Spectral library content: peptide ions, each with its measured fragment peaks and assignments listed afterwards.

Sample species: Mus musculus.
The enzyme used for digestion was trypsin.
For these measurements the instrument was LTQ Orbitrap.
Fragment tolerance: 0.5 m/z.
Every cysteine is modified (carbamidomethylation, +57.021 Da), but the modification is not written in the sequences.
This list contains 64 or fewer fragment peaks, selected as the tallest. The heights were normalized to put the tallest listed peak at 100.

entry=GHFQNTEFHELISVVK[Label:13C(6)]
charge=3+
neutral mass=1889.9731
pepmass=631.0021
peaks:
619.35 [100]
848.84 [42] <y14++>
849.47 [31]
613.30 [29]
612.25 [26] <y15+++>
614.40 [16]
539.32 [13] <y9++>
622.33 [11]
766.71 [10] <y13-H2O++>
793.32 [10] <y7>
711.56 [10] <y12++>
621.42 [10]
620.51 [9]
600.28 [9]
840.22 [9] <y14-H2O++>
761.97 [8]
465.15 [8]
601.32 [8]
609.44 [8]
606.79 [7]
594.63 [7]
767.34 [7]
615.30 [7]
466.06 [7]
195.17 [7] <b2>
596.78 [7]
557.96 [6]
438.20 [5] <y4>
814.10 [5]
930.33 [5]
607.50 [5]
797.02 [5]
812.00 [5]
342.20 [4] <b3>
595.38 [4]
847.35 [4]
757.70 [4]
535.96 [4]
775.94 [4]
550.10 [4]
811.24 [4]
664.45 [4] <y6>
671.05 [4]
588.29 [3]
727.23 [3]
796.32 [3] <b7-H2O>
608.59 [3]
526.98 [3]
603.95 [3] <y10++>
775.28 [3]
555.37 [3]
820.79 [3]
610.41 [3]
870.09 [3]
616.65 [3]
716.01 [3]
663.46 [3]
571.11 [3]
727.94 [3]
657.12 [3]
778.34 [3]
665.26 [3]
605.89 [2]
573.86 [2]
Probability: 99%

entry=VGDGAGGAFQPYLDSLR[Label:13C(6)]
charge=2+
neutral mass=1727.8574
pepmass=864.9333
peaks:
1144.77 [100] <y9>
997.51 [98] <y8>
842.41 [96] <b10-H2O>
855.83 [75] <precursor-H2O++>
843.37 [69]
847.55 [67]
1329.74 [62] <y12>
714.40 [53] <b9-H2O>
821.51 [52]
1145.82 [47] <y9 M+1>
848.57 [36]
1272.78 [36] <y11>
1330.79 [36] <y12 M+1>
812.26 [35]
567.26 [34] <b8-H2O>
1215.70 [34] <y10>
998.65 [32] <y8 M+1>
381.38 [32] <y3>
822.52 [32]
496.32 [31] <y4>
846.73 [30]
856.66 [28]
732.44 [27] <b9>
980.64 [24] <y8-NH3>
1144.14 [21]
844.28 [21]
979.85 [19]
715.42 [19] <b9-H2O M+1>
869.64 [17] <y7>
1273.80 [17] <y11 M+1>
609.46 [16] <y5>
1348.43 [16]
729.34 [15] <y14++>
825.50 [15]
460.50 [14]
585.26 [14] <b8>
1216.81 [14] <y10 M+1>
852.60 [14] <y7-NH3>
811.46 [13]
981.63 [13] <y8-NH3 M+1>
688.35 [12]
731.68 [12]
851.40 [12]
670.49 [11]
834.72 [11]
730.03 [10]
1104.61 [10]
824.36 [10]
832.53 [10]
439.29 [10] <b6-H2O>
1349.54 [10]
468.34 [10]
1212.43 [9]
696.40 [9]
733.48 [9] <b9 M+1>
1125.44 [9]
931.36 [9]
450.26 [9]
772.56 [9] <y6>
778.62 [8]
1234.53 [8]
400.32 [8] <b5>
443.33 [8]
750.51 [8]
Probability: 99%

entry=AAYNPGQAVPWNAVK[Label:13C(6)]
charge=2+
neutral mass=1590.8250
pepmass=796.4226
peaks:
720.33 [100] <y6>
989.52 [78]
872.29 [59] <b9>
855.25 [58] <b9-NH3>
1172.53 [52] <y11>
1065.33 [37]
988.92 [37]
719.52 [35]
778.33 [32]
643.54 [25]
753.35 [24]
1171.85 [22]
756.30 [21] <b8-NH3>
819.32 [21] <y7>
752.30 [21]
890.38 [20] <y8>
567.18 [19]
1066.44 [18]
603.23 [15]
685.11 [14] <b7-NH3>
585.05 [13]
688.89 [13]
586.80 [13] <y11++>
779.28 [13]
774.15 [13]
725.45 [12] <y13++>
787.35 [12] <precursor-H2O++>
773.23 [12] <b8>
777.50 [10]
1439.37 [10]
1088.45 [10]
454.10 [9]
702.32 [9] <y6-H2O or b7>
889.52 [8]
786.55 [8]
420.31 [8]
724.36 [8]
714.12 [8]
278.12 [8] <a3>
904.15 [7]
985.38 [7]
818.51 [7]
1005.80 [7]
854.24 [7] <b9-H2O>
586.15 [7]
513.24 [6]
774.83 [6]
765.42 [6]
986.45 [6]
1067.38 [6]
504.04 [6]
1155.37 [6] <b11>
987.47 [5]
525.25 [5]
741.38 [5]
755.40 [5]
436.05 [5]
760.22 [5]
716.35 [5]
611.27 [5]
751.39 [5]
1018.62 [5]
1286.28 [5]
766.33 [5]
Probability: 99%